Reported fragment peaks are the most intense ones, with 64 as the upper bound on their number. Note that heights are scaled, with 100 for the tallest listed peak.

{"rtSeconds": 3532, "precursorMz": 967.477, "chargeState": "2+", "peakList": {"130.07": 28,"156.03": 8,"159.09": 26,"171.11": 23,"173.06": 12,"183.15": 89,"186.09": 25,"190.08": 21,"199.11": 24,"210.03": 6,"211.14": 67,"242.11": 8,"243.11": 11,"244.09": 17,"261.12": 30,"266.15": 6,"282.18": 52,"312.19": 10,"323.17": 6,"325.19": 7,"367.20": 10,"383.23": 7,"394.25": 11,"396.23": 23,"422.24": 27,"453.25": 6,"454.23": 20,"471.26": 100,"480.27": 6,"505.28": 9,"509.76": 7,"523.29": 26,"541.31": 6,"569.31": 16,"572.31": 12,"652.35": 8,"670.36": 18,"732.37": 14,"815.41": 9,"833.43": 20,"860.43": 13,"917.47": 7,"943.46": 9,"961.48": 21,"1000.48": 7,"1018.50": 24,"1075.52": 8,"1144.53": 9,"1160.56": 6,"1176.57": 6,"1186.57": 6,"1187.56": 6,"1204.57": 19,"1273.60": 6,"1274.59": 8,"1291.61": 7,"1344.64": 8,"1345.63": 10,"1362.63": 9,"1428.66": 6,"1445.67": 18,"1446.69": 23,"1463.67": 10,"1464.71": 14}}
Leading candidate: TPPAGVFYQGWSATPIANG
How sure: almost certain
Runners-up: none in contention
Calculated monoisotopic mass: 1932.9370 Da | Observed mass: 1932.939 Da | Order not shown by the fragments: T1-P2, P3-A4, G5-V6, P15-I16, N18-G19
Peak assignments: 159.09 -> W immonium, 171.11 -> a2, 173.06 -> y2-NH3, 183.15 -> PI-CO internal, 186.09 -> QG internal, 190.08 -> y2, 199.11 -> b2, 211.14 -> PI internal, 243.11 -> y3-H2O, 244.09 -> y3-NH3, 261.12 -> y3, 266.15 -> PPA internal, 282.18 -> PIA internal, 312.19 -> TPI internal, 323.17 -> PPAG internal, 325.19 -> PAGV internal, 367.20 -> b4, 383.23 -> ATPI internal, 396.23 -> PIAN internal, 422.24 -> PPAGV internal, 454.23 -> y5-NH3, 471.26 -> y5, 505.28 -> b6-H2O, 523.29 -> b6, 569.31 -> PPAGVF internal, 572.31 -> y6, 652.35 -> b7-H2O, 670.36 -> b7, 815.41 -> b8-H2O, 833.43 -> b8, 943.46 -> b9-H2O, 961.48 -> b9, 1000.48 -> b10-H2O, 1018.50 -> b10, 1186.57 -> b11-H2O, 1187.56 -> b11-NH3, 1204.57 -> b11, 1273.60 -> b12-H2O, 1274.59 -> b12-NH3, 1291.61 -> b12, 1344.64 -> b13-H2O, 1345.63 -> b13-NH3, 1362.63 -> b13, 1445.67 -> b14-H2O, 1446.69 -> b14-NH3, 1463.67 -> b14

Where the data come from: Digestion protease: trypsin. How were the spectra acquired? On Q Exactive, using HCD.